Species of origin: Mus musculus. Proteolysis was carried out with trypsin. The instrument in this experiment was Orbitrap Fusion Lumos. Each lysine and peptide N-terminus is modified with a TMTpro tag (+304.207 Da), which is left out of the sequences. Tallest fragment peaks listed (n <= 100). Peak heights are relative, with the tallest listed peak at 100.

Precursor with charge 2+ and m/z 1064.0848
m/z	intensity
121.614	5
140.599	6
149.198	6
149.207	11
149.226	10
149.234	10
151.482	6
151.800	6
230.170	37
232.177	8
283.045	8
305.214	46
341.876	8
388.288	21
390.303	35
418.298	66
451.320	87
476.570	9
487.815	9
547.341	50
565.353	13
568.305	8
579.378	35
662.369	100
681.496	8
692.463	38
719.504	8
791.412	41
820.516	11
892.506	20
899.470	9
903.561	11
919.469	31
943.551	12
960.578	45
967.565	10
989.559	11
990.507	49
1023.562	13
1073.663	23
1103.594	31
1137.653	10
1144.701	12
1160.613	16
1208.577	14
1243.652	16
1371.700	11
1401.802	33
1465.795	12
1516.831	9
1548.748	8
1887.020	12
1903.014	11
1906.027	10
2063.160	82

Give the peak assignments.
451.320 [y1+]; 579.378 [y2+]; 692.463 [y3+]; 820.516 [y4+]; 967.565 [y5+]; 1137.653 [y7+]; 1465.795 [y10+]; 418.298 [b1+]; 547.341 [b2+]; 662.369 [b3+]; 791.412 [b4+]; 919.469 [b5+]; 990.507 [b6+]; 1103.594 [b7+]; 1160.613 [b8+]; 903.561 [y5-CH4SO+]; 960.578 [y6-CH4SO+]; 1073.663 [y7-CH4SO+]; 1144.701 [y8-CH4SO+]; 1401.802 [y10-CH4SO+]; 1516.831 [y11-CH4SO+]; 1243.652 [b9-CH4SO+]; 1371.700 [b10-CH4SO+]; 390.303 [a1+]; 305.214 [tag ion]

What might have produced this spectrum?
1. IEDEQALGM[Oxidation]QLQK (near certain)

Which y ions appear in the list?
y1, y2, y3, y4, y5, y7 and y10.